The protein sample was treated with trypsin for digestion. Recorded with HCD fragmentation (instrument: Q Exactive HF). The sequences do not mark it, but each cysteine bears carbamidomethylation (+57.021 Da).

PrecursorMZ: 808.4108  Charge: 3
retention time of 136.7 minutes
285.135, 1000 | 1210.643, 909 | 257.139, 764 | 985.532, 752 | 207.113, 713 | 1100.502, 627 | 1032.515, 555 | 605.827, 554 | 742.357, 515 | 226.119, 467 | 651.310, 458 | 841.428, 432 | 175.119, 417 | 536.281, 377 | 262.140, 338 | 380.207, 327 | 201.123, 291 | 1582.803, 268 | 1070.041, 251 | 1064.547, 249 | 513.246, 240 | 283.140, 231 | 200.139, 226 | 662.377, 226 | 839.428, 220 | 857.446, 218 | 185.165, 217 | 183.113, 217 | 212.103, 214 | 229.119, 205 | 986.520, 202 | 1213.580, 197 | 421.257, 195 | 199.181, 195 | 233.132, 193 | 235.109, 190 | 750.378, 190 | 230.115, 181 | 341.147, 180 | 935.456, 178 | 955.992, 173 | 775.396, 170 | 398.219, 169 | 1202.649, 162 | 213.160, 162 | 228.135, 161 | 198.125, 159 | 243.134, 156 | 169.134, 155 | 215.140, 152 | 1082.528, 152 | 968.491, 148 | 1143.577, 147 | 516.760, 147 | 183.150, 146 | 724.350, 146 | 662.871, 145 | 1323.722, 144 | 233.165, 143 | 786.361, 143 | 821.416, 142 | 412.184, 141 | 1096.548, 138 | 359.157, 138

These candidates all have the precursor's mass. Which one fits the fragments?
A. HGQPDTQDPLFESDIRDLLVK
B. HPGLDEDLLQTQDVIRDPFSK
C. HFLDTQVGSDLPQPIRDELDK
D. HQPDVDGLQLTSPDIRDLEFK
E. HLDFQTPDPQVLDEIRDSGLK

C = HFLDTQVGSDLPQPIRDELDK. b and y ions matched in the spectrum: 1 for A, 1 for B, 18 for C, 1 for D and 8 for E.

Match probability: 0.99
Annotation: 198.125 [internal PQ-CO], 200.139 [internal QV-CO], 201.123 [internal LD-CO], 212.103 [internal TQ-H2O], 215.140 [internal EL-CO], 226.119 [internal PQ], 228.135 [internal QV], 229.119 [internal LD], 230.115 [internal TQ], 243.134 [internal EL], 257.139 [a_2+], 262.140 [y_2+], 285.135 [b_2+], 359.157 [internal VGSD], 380.207 [b_3-H2O+], 398.219 [b_3+], 513.246 [b_4+], 605.827 [y_10++], 662.377 [y_11++], 724.350 [b_6-H2O+], 742.357 [b_6+], 775.396 [y_6+], 841.428 [b_7+], 955.992 [y_17++], 968.491 [y_8-NH3+], 985.532 [y_8+], 1070.041 [y_19++], 1096.548 [y_9-NH3+], 1100.502 [b_10+], 1143.577 [y_20++], 1210.643 [y_10+], 1213.580 [b_11+], 1323.722 [y_11+], 1582.803 [y_14+]